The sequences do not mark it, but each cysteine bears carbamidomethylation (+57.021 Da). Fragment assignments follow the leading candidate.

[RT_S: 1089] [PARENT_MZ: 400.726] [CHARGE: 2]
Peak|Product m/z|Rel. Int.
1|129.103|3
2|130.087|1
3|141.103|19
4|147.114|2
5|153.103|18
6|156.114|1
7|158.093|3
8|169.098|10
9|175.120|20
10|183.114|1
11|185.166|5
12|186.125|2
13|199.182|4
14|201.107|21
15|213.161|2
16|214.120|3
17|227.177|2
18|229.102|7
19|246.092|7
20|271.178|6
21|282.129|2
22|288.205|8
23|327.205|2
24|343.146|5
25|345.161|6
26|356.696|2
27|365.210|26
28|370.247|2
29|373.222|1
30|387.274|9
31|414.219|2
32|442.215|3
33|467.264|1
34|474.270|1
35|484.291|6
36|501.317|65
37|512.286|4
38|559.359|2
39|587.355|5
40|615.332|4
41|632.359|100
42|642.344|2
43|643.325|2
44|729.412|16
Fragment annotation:
175.120,y1
288.205,y2
387.274,y3
501.317,y4
632.359,y5
729.412,y6
365.210,y6²⁺
169.098,b2
158.093,y1-NH3
271.178,y2-NH3
370.247,y3-NH3
484.291,y4-NH3
615.332,y5-NH3
356.696,y6-NH3²⁺
282.129,b3-H2O
141.103,a2
185.166,int. VL-CO
186.125,int. NV-CO
201.107,int. PM-CO
213.161,int. VL
214.120,int. NV
229.102,int. PM
246.092,int. MN
327.205,int. NVL
343.146,int. PMN
345.161,int. MNV
442.215,int. PMNV
Top hit: APMNVLR - confident
Molecular formula: C34H61N11O9S
Monoisotopic mass: 799.4374 Da
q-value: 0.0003
Protein: Heptaheme protein (KsCSTR_28150, Q1Q0T8)
Organism: Kuenenia stuttgartiensis
Order not shown by the fragments: none

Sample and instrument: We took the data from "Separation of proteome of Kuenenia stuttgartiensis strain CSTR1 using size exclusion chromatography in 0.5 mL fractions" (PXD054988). Organism(s): Candidatus Kuenenia stuttgartensis. Recorded for this sample: run type: fraction series; strain: CSTR1; material: cell extract; extract: size exclusion fraction F3 (0.5 mL); fraction: F3. Protein digestion was performed with trypsin. Mass spectrometer: Orbitrap Fusion. Fragmentation method: HCD.